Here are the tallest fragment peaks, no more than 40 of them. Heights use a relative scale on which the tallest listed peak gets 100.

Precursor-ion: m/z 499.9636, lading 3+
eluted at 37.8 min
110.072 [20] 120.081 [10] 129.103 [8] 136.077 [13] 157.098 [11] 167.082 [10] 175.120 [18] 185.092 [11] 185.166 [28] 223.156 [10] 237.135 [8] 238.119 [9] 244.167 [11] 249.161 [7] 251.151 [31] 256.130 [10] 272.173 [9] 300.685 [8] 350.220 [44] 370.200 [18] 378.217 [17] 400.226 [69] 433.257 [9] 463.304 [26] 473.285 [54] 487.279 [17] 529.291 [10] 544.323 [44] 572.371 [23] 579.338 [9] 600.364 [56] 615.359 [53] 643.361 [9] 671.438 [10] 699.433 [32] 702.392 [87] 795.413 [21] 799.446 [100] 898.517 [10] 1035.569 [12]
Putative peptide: VIHLHVPSAAGLQR
Estimated confidence: very strong
Also possible: -
Modified residues: none
Elemental formula: C67H112N22O17
Monoisotopic mass: 1496.8576 Da
Explained intensity: 86%
Backbone bonds with an ion: 10 of 13
Protein: Kelch-like protein 34 (KLHL34, Q8N239)
Organism: Homo sapiens
Neutral mass: 1496.869 Da
Peak identities: 110.07 (imm. H) | 157.10 (internal PS-CO) | 167.08 (internal PS-H2O) | 175.12 (y1) | 185.09 (internal PS) | 185.17 (a2) | 223.16 (internal IH-CO) | 237.14 (internal HV) | 238.12 (internal PSA-H2O) | 251.15 (internal IH) | 256.13 (internal PSA) | 300.69 (b5^2) | 350.22 (b3) | 400.23 (y8^2) | 433.26 (b8-H2O^2) | 463.30 (b4) | 473.29 (y4) | 487.28 (internal HLHV) | 544.32 (y5) | 572.37 (a5) | 600.36 (b5) | 615.36 (y6) | 643.36 (y12^2) | 671.44 (a6) | 699.43 (b6) | 702.39 (y7) | 799.45 (y8) | 898.52 (y9) | 1035.57 (y10)

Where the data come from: Material from Homo sapiens was analysed. Digestion of the proteins employed trypsin. Note that fragmentation was by HCD.